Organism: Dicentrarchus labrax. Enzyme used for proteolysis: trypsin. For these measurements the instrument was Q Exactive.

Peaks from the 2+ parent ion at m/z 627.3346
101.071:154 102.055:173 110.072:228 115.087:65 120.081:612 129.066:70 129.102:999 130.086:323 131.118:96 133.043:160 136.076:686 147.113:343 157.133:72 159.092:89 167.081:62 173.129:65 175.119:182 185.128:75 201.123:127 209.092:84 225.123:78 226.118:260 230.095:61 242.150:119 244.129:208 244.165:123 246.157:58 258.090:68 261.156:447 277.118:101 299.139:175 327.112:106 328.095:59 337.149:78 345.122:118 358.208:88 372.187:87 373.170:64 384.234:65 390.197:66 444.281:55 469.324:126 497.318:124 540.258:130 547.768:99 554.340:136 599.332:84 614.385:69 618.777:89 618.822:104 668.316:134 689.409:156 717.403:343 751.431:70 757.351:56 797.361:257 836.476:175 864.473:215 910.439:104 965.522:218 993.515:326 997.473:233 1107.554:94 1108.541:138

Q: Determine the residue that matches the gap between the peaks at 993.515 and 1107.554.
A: Spacing 114.039 -> asparagine (N), residue mass 114.043.

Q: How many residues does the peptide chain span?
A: Residue count: 10.

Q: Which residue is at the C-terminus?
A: Lysine, symbol K.

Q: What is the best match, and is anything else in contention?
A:
- RNIIGYFENK (confidence 99%)

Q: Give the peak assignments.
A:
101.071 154 unassigned
102.055 173 imm. E
110.072 228 unassigned
115.087 65 unassigned
120.081 612 imm. F
129.066 70 unassigned
129.102 999 y1-H2O
130.086 323 y1-NH3
131.118 96 unassigned
133.043 160 unassigned
136.076 686 imm. Y
147.113 343 y1
157.133 72 unassigned
159.092 89 unassigned
167.081 62 unassigned
173.129 65 unassigned
175.119 182 unassigned
185.128 75 unassigned
201.123 127 unassigned
209.092 84 unassigned
225.123 78 unassigned
226.118 260 unassigned
230.095 61 unassigned
242.150 119 unassigned
244.129 208 y2-NH3
244.165 123 unassigned
246.157 58 unassigned
258.090 68 unassigned
261.156 447 y2
277.118 101 internal-FE
299.139 175 unassigned
327.112 106 unassigned
328.095 59 unassigned
337.149 78 unassigned
345.122 118 unassigned
358.208 88 unassigned
372.187 87 y3-H2O
373.170 64 y3-NH3
384.234 65 b3
390.197 66 y3
444.281 55 unassigned
469.324 126 a4
497.318 124 b4
540.258 130 unassigned
547.768 99 unassigned
554.340 136 b5
599.332 84 unassigned
614.385 69 unassigned
618.777 89 unassigned
618.822 104 p-NH3(2+)
668.316 134 unassigned
689.409 156 a6
717.403 343 b6
751.431 70 unassigned
757.351 56 y6
797.361 257 unassigned
836.476 175 a7
864.473 215 b7
910.439 104 unassigned
965.522 218 a8
993.515 326 b8
997.473 233 unassigned
1107.554 94 b9
1108.541 138 unassigned

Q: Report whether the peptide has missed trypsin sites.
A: Yes; the enzyme missed 1, after R1.